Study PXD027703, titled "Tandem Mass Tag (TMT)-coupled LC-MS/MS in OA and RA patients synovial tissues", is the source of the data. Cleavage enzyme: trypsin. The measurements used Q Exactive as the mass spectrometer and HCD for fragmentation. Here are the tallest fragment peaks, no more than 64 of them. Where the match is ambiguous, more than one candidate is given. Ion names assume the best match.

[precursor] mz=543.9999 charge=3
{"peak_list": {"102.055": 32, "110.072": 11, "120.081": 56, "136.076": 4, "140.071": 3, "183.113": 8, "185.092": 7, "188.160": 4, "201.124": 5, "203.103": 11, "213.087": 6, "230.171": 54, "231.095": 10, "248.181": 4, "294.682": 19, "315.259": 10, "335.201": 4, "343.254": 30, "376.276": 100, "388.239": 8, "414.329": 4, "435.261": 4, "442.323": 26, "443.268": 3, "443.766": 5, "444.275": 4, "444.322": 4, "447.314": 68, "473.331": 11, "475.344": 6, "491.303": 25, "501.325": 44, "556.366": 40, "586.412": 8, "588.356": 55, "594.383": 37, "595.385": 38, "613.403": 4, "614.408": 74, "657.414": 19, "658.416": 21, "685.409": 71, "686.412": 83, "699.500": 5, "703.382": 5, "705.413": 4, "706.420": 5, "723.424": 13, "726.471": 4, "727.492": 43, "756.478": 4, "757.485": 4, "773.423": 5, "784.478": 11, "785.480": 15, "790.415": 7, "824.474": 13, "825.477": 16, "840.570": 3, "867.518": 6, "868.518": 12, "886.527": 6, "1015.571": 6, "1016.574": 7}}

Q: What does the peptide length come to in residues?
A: Number of residues: 11.

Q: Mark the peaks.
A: 376.276: y1 | 491.303: y2 | 588.356: y3 | 294.682: y3^2 | 703.382: y4 | 790.415: y5 | 1016.574: y7 | 388.239: b2 | 501.325: b3 | 614.408: b4 | 727.492: b5 | 840.570: b6 | 473.331: a3 | 586.412: a4 | 699.500: a5 | 230.171: cleaved tag

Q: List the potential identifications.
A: (+229.16)-TGLLLLSDPDK(+229.16)
P(correct): 99%

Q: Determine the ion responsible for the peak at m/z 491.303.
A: The ion y2 gives the peak at m/z 491.303; it corresponds to the last 2 residues (DK), charge 1+.

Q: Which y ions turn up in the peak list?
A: y1, y2, y3, y4, y5 and y7.

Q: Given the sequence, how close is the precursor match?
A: The m/z calculates to 543.9991, so the error is +1.5 ppm.

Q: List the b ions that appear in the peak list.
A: b2, b3, b4, b5 and b6.